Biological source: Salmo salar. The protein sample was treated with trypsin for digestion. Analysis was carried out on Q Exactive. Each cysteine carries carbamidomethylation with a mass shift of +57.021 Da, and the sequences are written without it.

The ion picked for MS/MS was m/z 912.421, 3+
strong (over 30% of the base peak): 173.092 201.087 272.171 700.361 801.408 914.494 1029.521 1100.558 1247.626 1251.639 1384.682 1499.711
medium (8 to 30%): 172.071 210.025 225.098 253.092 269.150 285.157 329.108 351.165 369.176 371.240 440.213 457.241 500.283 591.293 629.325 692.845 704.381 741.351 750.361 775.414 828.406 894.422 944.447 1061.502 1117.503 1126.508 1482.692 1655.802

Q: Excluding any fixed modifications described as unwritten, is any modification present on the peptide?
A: Yes, the peptide bears deamidation on N13.

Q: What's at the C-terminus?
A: Arginine [R].

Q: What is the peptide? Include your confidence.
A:
* AENGLESFTMGVN(deam)HFADLTAEEVPR 99%

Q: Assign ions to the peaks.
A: 172.071 is internal-NG | 173.092 is a2 | 201.087 is b2 | 225.098 is internal-N(deam)H-CO | 253.092 is internal-N(deam)H | 272.171 is y2 | 285.157 is internal-NGL | 371.240 is y3 | 500.283 is y4 | 629.325 is y5 | 692.845 is y12(2+) | 700.361 is y6 | 741.351 is y13-H2O(2+) | 750.361 is y13(2+) | 801.408 is y7 | 828.406 is y15(2+) | 914.494 is y8 | 944.447 is y17(2+) | 1029.521 is y9 | 1061.502 is y19(2+) | 1100.558 is y10 | 1117.503 is y20-NH3(2+) | 1247.626 is y11 | 1384.682 is y12 | 1482.692 is y13-NH3 | 1499.711 is y13 | 1655.802 is y15

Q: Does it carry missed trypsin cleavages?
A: Zero.

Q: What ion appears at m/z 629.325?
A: m/z 629.325, ion y5, the last 5 residues (EEVPR), charge 1+.

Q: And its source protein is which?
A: Cystein proteinase inhibitor protein salarin (salarin, Q70SU8), residues 312 to 336.